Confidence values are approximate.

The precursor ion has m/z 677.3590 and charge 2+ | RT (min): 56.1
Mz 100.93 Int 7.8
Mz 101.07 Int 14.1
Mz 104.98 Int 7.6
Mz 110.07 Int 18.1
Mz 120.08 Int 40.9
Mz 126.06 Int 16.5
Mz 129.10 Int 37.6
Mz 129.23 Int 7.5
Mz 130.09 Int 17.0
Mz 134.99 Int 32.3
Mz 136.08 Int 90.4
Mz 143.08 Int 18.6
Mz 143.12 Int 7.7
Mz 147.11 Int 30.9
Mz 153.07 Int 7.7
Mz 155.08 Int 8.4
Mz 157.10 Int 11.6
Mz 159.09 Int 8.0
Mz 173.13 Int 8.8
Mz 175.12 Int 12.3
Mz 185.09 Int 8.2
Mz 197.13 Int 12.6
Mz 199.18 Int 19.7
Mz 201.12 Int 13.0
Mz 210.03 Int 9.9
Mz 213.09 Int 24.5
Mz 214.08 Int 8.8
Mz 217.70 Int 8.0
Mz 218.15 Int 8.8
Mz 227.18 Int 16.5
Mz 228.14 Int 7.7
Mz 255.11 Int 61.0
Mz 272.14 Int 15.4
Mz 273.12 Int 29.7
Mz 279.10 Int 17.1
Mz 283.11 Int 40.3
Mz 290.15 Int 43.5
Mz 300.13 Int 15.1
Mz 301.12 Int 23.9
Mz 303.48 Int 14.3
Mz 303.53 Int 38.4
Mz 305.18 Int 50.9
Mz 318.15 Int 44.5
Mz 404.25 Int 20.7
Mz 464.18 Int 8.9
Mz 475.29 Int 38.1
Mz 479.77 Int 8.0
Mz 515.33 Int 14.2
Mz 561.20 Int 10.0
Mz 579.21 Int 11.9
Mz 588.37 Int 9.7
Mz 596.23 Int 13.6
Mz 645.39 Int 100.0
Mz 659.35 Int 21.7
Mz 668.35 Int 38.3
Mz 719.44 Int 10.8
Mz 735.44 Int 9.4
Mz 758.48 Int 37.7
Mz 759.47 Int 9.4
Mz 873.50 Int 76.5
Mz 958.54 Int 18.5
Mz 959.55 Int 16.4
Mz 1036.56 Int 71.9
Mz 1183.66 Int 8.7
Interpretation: (+42.01)-QFYDIGIAVSAK - 0.60
Peak annotations:
147.11 → y1
218.15 → y2
305.18 → y3
404.25 → y4
475.29 → y5
588.37 → y6
645.39 → y7
758.48 → y8
873.50 → y9
1036.56 → y10
1183.66 → y11
318.15 → b2
596.23 → b4
129.10 → y1-18
130.09 → y1-17
201.12 → y2-17
300.13 → b2-18
301.12 → b2-17
464.18 → b3-17
579.21 → b4-17
143.08 → a1
290.15 → a2
668.35 → precursor-18^2+
279.10 → internal YD
101.07 → Imm-Q
120.08 → Imm-F
136.08 → Imm-Y

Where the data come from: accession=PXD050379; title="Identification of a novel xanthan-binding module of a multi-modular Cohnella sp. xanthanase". The sample was obtained from Cohnella sp. Sample conditions: strain: 56 VKM B-36720; genome: JAZDQE000000000; material: culture supernatant (secretome); extract: in-gel tryptic digest. Cleaved with trypsin. Instrument used: Q Exactive HF. Fragmentation used: HCD.